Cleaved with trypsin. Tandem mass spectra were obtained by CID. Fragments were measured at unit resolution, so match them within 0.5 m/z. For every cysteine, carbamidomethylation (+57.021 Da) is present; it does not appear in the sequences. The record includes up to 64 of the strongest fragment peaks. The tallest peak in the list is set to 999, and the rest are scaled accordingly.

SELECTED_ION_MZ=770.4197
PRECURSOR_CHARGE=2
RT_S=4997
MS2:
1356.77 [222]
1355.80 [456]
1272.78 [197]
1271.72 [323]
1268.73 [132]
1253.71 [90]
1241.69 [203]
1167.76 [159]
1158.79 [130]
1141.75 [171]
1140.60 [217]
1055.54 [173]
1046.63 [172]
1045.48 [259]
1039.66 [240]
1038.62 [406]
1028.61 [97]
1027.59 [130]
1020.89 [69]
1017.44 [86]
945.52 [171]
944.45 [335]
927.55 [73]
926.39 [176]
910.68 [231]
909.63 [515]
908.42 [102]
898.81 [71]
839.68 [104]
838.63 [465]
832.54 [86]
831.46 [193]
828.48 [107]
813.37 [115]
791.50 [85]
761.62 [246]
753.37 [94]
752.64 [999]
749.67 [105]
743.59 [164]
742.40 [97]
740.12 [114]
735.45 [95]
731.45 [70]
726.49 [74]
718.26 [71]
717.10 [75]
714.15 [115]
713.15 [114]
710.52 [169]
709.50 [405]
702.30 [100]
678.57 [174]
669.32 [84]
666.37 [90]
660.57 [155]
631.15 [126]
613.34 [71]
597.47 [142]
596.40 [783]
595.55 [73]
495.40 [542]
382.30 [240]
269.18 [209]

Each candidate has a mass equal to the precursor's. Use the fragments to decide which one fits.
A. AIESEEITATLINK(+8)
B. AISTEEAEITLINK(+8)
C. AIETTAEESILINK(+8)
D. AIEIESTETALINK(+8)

B, AISTEEAEITLINK(+8).

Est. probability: 99%
Identified fragments: {"y2+": 269.18, "y3+": 382.30, "y4+": 495.40, "y5+": 596.40, "y5+ isotope": 597.47, "b6-H2O+": 613.34, "y12++": 678.57, "b7+": 702.30, "y6+": 709.50, "y6+ isotope": 710.52, "precursor-H2O++": 761.62, "b8-H2O+": 813.37, "b8+": 831.46, "b8+ isotope": 832.54, "y7+": 838.63, "y7+ isotope": 839.68, "y8+": 909.63, "y8+ isotope": 910.68, "b9-H2O+": 926.39, "b9-H2O+ isotope": 927.55, "b9+": 944.45, "b9+ isotope": 945.52, "b10-H2O+": 1027.59, "b10-H2O+ isotope": 1028.61, "y9+": 1038.62, "y9+ isotope": 1039.66, "b10+": 1045.48, "b10+ isotope": 1046.63, "b11-H2O+": 1140.60, "b11-H2O+ isotope": 1141.75, "y10+": 1167.76, "b12-H2O+": 1253.71, "y11+": 1268.73, "b12+": 1271.72, "b12+ isotope": 1272.78, "y12+": 1355.80, "y12+ isotope": 1356.77}